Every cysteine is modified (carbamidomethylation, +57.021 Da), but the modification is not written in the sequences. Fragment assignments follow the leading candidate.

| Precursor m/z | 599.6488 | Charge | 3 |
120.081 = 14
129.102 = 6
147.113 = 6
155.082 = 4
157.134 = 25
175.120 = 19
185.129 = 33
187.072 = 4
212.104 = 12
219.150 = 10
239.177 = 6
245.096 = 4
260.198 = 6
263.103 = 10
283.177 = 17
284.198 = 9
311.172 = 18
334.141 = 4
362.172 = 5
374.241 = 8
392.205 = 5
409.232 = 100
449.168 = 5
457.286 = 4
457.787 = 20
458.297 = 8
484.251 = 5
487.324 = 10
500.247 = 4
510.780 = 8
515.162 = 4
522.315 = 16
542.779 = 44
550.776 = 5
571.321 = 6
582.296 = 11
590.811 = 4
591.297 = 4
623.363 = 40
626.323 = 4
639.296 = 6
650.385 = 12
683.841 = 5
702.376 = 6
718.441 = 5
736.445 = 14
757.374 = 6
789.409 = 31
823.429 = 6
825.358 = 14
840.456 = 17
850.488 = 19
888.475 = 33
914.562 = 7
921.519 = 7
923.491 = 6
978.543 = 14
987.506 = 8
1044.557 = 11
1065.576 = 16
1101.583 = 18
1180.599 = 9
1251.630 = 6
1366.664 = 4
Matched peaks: immonium F at 120.081, a2 at 157.134, y1 at 175.120, b2 at 185.129, int DA at 187.072, int FD at 263.103, b3 at 284.198, int FDA at 334.141, int VFD at 362.172, y3-NH3 at 392.205, y3 at 409.232, int FDAD at 449.168, y4 at 522.315, y11-NH3²⁺ at 582.296, y11²⁺ at 590.811, y5 at 623.363, y12²⁺ at 626.323, y13²⁺ at 683.841, y6-H2O at 718.441, y6 at 736.445, y14²⁺ at 757.374, y7 at 850.488, y8 at 921.519, y9 at 978.543, y10 at 1065.576, y11 at 1180.599, y12 at 1251.630, y13 at 1366.664
What it could be:
* LAVFDADSGANLTIPHR | 99%
Formula: C79H125N23O25 | Precursor mass error: +1.6 ppm | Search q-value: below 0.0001 | Protein match: Trehalose import ATP-binding protein SugC (sugC, P9WQI3) | Protein positions: 376-392 | Observed mass: 1795.925 Da

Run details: The material is from Mycobacterium tuberculosis H37Rv. Digestion protease: trypsin. Tandem mass spectra were obtained on Orbitrap Eclipse.